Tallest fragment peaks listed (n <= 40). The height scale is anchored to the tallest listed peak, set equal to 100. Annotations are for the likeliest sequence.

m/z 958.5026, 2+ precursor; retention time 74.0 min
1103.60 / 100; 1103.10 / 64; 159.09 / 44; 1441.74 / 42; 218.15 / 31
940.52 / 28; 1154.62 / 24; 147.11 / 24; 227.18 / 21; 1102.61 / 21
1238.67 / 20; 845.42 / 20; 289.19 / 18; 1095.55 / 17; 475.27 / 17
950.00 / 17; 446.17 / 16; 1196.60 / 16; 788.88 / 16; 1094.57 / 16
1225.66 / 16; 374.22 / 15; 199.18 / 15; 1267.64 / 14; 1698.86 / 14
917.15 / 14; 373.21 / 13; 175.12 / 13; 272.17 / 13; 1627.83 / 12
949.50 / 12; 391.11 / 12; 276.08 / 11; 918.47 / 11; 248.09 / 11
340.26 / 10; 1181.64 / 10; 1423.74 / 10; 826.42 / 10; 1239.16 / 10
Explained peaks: 147.11 [y1]; 218.15 [y2]; 289.19 [y3]; 475.27 [y4]; 788.88 [y13++]; 845.42 [y14++]; 227.18 [b2]; 340.26 [b3]; 1154.62 [b9]; 1225.66 [b10]; 1441.74 [b12]; 1698.86 [b14]; 1423.74 [b12-H2O]; 199.18 [a2]; 949.50 [precursor-H2O++]; 159.09 [imm W]; 950.00 [precursor-H2O++ M+1]
Possible peptides:
1) LIILEH(cam)YSQASEWAAK (confidence 50%)
2) LIILE(cam)HYSQASEWAAK (confidence 20%)
Positional isomers that this scan does not fully resolve.
Neutral mass: 1914.991 Da

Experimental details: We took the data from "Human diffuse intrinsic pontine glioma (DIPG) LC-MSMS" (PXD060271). Species of origin: Homo sapiens. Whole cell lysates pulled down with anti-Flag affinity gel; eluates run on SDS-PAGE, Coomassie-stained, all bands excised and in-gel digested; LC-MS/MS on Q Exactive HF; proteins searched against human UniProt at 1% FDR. The proteins underwent trypsin digestion. Run on Q Exactive HF, fragmented with HCD.